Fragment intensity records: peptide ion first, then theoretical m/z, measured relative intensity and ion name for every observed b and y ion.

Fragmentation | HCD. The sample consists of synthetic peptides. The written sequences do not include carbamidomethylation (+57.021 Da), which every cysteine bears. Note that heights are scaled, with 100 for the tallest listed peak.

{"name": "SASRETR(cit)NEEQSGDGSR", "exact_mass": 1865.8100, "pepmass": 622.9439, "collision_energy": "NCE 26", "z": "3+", "mz": [159.0764,289.6301,319.1725,353.6594,395.1961,402.2096,418.1807,434.1994,452.2176,491.2209,516.7389,539.7234,578.2529,581.2602,632.2998,645.2895,688.8055,706.3115,774.8297,789.3849,835.3541,846.8564,854.8777,903.4279,964.3967,1032.4705,1078.4396,1161.5131], "ab": [12,3,18,11,8,3,3,14,9,56,26,8,100,30,11,14,11,71,2,21,34,6,7,8,10,12,10,13], "annotation": ["b2","y6++","y3","y7++","b7++","b4","y8++","y4","b8++","y5","b9++","y10++","y6","b10++","b6","b11++","b12++","y7","b14++","b7","y8","b16++","y15++","b8","y9","b9","y10","b10"]}

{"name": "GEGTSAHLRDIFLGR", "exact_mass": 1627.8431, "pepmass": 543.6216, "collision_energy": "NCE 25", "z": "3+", "mz": [187.0713,244.0928,345.1405,438.7561,492.2929,495.2982,512.7440,563.8276,569.2860,599.3462,605.3770,642.8622,693.3860,721.8968], "ab": [16,2,3,3,3,3,3,7,2,9,2,29,10,100], "annotation": ["b2","b3","b4","y7++","y4","y8++","b10++","y9++","b11++","y10++","y5","y11++","y12++","y13++"]}

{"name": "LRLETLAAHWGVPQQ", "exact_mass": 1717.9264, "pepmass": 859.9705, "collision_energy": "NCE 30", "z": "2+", "mz": [147.0764,270.1924,275.1350,372.1878,471.2562,503.2956,512.3191,596.3353,624.8460,674.3802,714.3569,722.9066,726.4509,786.9359,797.4880,868.5251,922.4530,1005.5840,1191.6633,1248.6848,1347.7532], "ab": [4,1,6,100,4,13,2,7,41,28,4,4,2,8,5,12,2,15,6,7,46], "annotation": ["y1","b2","y2","y3","y4","b9++","b4","b10++","b11++","b12++","y6","b13++","b6","b14++","b7","b8","y8","b9","b10","b11","b12"]}

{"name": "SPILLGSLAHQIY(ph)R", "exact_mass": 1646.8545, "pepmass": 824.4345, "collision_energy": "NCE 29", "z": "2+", "mz": [175.1190,185.0921,298.1761,411.2602,418.1486,524.3442,581.3657,619.3081,675.8501,732.3922,780.9185,796.3502,867.3873,980.4713,1067.5034,1124.5248,1237.6089,1350.6930], "ab": [5,7,42,45,6,25,9,9,37,10,7,35,35,11,32,100,59,29], "annotation": ["y1","b2","b3","b4","y2","b5","b6","y10++","y11++","y12++","y13++","y5","y6","y7","y8","y9","y10","y11"]}

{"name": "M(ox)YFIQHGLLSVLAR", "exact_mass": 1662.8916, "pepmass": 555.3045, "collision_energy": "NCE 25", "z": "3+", "mz": [175.1190,246.1561,273.1739,311.1060,329.7159,359.2401,418.6916,447.2024,458.1744,458.3085,483.2982,503.7444,545.3406,547.3275,560.2864,571.2585,603.8695,658.4246,677.4037,699.3171,758.9354,771.5087,828.5302,965.5891,1006.4815], "ab": [2,4,2,18,3,12,4,10,12,10,16,12,42,10,8,3,36,27,100,2,29,6,18,5,6], "annotation": ["y1","y2","y5++","b2","y6++","y3","b6++","b7++","b3","y4","y9++","b8++","y5","y10++","b9++","b4","y11++","y6","y12++","b5","y13++","y7","y8","y9","b8"]}

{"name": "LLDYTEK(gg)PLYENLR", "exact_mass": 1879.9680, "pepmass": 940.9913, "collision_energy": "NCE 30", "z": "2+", "mz": [175.1190,227.1754,288.2030,342.2024,402.2459,505.2657,531.2885,573.8170,606.3134,688.8621,694.3519,735.3560,770.3937,807.4359,827.9072,884.4492,904.4887,977.4938,1146.6266,1275.6692,1376.7168,1539.7802,1654.8071], "ab": [3,6,1,18,5,2,6,5,3,3,8,3,4,3,3,5,100,7,18,16,15,3,6], "annotation": ["y1","b2","y2","b3","y3","b4","y4","y8++","b5","y10++","y5","b6","y11++","y6","y12++","y13++","y7","b7","y8","y9","y10","y11","y12"]}

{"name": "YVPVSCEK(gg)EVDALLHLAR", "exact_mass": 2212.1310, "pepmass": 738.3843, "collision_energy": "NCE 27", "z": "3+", "mz": [175.1190,246.1561,248.6532,263.1390,359.2401,397.2558,496.2990,504.3035,609.3831,689.8937,722.4672,754.4150,793.5043,834.4303,877.9464,908.5312,927.4805,976.0069,1007.5997,1136.6422], "ab": [3,3,2,16,5,3,11,2,11,2,5,3,6,5,35,10,6,100,3,3], "annotation": ["y1","y2","y4++","b2","y3","y7++","y4","y9++","y5","y11++","y6","y12++","y7","y13++","y14++","y8","y15++","y16++","y9","y10"]}

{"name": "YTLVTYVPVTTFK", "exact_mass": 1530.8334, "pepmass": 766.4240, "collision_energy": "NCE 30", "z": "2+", "mz": [147.1128,265.1183,294.1812,378.2024,395.2289,396.2367,477.2708,496.2766,528.2922,578.3184,692.3978,791.4662,954.5295,1055.5771,1154.6456,1267.7296], "ab": [38,47,9,18,10,3,10,18,5,4,100,27,31,77,24,9], "annotation": ["y1","b2","y2","b3","y3","y7++","b4","y4","y9++","b5","y6","y7","y8","y9","y10","y11"]}

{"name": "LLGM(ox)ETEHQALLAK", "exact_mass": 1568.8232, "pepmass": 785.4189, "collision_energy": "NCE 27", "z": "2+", "mz": [147.1128,218.1499,227.1754,284.1969,331.2340,431.2323,444.3181,505.7851,515.3552,560.2748,563.7635,570.3064,620.3055,643.4138,643.8241,672.3348,676.8476,712.3661,728.8768,780.4727,790.3651,909.5153,927.4241,1010.5629,1055.4827,1126.5198,1139.6055,1239.6038,1286.6409,1343.6624,1352.6879,1423.7250], "ab": [20,33,10,7,24,6,10,1,9,5,22,3,17,10,10,100,5,3,37,16,3,8,6,16,7,16,15,20,2,16,17,8], "annotation": ["y1","y2","b2","b3","y3","b4","y4","y9++","y5","b5","b10++","y10++","b11++","y6","y11++","y12++","b12++","b13++","y13++","y7","b7","y8","b8","y9","b9","b10","y10","b11","y11","y12","b12","b13"]}

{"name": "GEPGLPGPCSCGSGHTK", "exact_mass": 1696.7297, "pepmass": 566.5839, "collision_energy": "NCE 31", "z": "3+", "mz": [147.1128,187.0713,248.1605,417.1822,454.2296,529.2729,545.7239,574.2346,586.2944,622.7610,679.3030,707.8137,746.3250,756.3401,833.3571,993.3877,1090.4404,1147.4619,1244.5146], "ab": [2,9,3,1,5,2,13,8,9,100,8,2,8,23,10,3,1,2,4], "annotation": ["y1","b2","y2","y8++","b5","y5","y10++","y11++","y6","y12++","y13++","y14++","y7","y15++","y8","y9","y10","y11","y12"]}

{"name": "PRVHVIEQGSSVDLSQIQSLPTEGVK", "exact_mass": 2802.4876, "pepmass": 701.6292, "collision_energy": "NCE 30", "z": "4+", "mz": [147.1128,197.1238,303.2027,315.6765,351.7241,432.2453,468.9125,480.2747,490.2885,533.2930,535.6179,552.3015,589.3569,595.8174,630.3457,645.3517,702.8651,743.4298,759.4072,802.9232,817.7624,830.4618,831.4835,853.4451,866.9525,923.4945,958.5204,959.5421,1071.6045], "ab": [13,3,7,7,3,3,7,3,7,7,3,3,10,11,77,16,100,16,30,17,3,49,27,4,41,11,40,30,10], "annotation": ["y1","b5+++","y3","y6++","b6++","y4","b13+++","b8++","b4","y5","b15+++","b10++","b5","b11++","y6","b12++","b13++","y7","b14++","b15++","y23+++","y8","b7","b24+++","b16++","b17++","y9","b8","y10"]}